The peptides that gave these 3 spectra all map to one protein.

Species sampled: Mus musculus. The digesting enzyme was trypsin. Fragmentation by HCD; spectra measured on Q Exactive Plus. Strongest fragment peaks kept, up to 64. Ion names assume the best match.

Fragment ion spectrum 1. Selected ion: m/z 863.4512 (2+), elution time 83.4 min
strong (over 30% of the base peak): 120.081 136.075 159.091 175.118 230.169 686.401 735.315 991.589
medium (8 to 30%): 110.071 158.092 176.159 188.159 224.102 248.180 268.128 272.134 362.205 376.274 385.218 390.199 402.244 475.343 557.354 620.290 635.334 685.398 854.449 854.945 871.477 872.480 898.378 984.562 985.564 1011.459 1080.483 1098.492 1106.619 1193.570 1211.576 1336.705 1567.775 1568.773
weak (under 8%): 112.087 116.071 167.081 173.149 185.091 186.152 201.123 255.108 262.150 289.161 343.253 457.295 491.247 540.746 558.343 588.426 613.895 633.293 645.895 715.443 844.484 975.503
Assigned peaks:
ion	m/z
imm R-17	112.087
imm Y	136.075
y1-17	158.092
y1	175.118
internal LS	201.123
cleaved tag	230.169
y2-17	272.134
y2	289.161
a1	362.205
y3-17	385.218
b1	390.199
y3	402.244
b2	491.247
b3	620.290
y6	715.443
b4	735.315
parent-18(2+)	854.449
parent-17(2+)	854.945
b5	898.378
y8	991.589
b6	1011.459
b7-18	1080.483
b7	1098.492
y9	1106.619
b8-18	1193.570
b8	1211.576
y11	1336.705
Suggested sequence: [TMT6plex]-C[Carbamidomethyl]TEDYLSLILNR
Reliability: firm, 99%
Not ruled out: none close

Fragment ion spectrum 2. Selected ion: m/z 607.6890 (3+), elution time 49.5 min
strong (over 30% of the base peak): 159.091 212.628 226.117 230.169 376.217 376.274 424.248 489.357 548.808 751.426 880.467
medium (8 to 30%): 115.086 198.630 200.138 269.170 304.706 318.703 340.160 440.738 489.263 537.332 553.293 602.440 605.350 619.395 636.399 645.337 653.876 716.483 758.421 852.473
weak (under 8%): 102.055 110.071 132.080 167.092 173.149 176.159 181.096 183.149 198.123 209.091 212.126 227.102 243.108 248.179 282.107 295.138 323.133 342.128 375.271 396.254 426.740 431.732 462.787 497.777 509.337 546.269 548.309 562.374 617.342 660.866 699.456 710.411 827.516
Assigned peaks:
ion	m/z
imm E	102.055
imm H	110.071
internal PQ-28	198.123
internal EP-18	209.091
b1(2+)	212.628
internal PQ	226.117
internal EP	227.102
cleaved tag	230.169
internal QN	243.108
b2(2+)	269.170
b3(2+)	318.703
internal PQN	340.160
internal DEP	342.128
b4(2+)	376.217
y1	376.274
a1	396.254
b1	424.248
b5-18(2+)	431.732
b5(2+)	440.738
y6-17(2+)	462.787
b6(2+)	489.263
y2	489.357
a2	509.337
b2	537.332
b7(2+)	553.293
y3	602.440
b3	636.399
y4-17	699.456
y4	716.483
b4	751.426
y5-17	827.516
a5	852.473
b5	880.467
Suggested sequence: [TMT6plex]-H[Carbamidomethyl]LVDEPQNLIK[TMT6plex]
Reliability: good, 90%
Not ruled out: none close

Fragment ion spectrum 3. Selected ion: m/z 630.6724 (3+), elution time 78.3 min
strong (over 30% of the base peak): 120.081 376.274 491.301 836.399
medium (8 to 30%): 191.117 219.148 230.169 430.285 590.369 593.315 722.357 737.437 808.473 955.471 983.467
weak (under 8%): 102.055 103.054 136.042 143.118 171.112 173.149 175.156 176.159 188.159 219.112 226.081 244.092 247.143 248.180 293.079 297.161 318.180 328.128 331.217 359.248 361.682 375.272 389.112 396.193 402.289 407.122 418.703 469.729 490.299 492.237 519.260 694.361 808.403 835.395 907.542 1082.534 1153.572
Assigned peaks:
ion	m/z
imm E	102.055
imm F	120.081
internal VA-28	143.118
internal VA	171.112
internal AF-28	191.117
internal AF	219.112
internal FV-28	219.148
internal EN-18	226.081
cleaved tag	230.169
internal EN	244.092
internal FV	247.143
internal M[Dioxidation]E	293.079
internal FVA	318.180
b1	331.217
y1-17	359.248
y1	376.274
internal M[Dioxidation]EN-18	389.112
a2	402.289
internal M[Dioxidation]EN	407.122
b2	430.285
y2	491.301
y3	590.369
b3	593.315
a4	694.361
b4	722.357
y4	737.437
a5	808.403
y5	808.473
b5	836.399
y6	907.542
a6	955.471
b6	983.467
b7	1082.534
b8	1153.572
Suggested sequence: [TMT6plex]-TVM[Dioxidation]ENFVAFVDK[TMT6plex]
Reliability: good, 90%
Not ruled out: none close

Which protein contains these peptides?
Albumin (ALB, P02769, Bos taurus).

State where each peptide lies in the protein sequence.
HLVDEPQNLIK (402-412), CTEDYLSLILNR (471-482), TVMENFVAFVDK (569-580).

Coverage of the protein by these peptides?
They cover 35 of 607 residues (6%).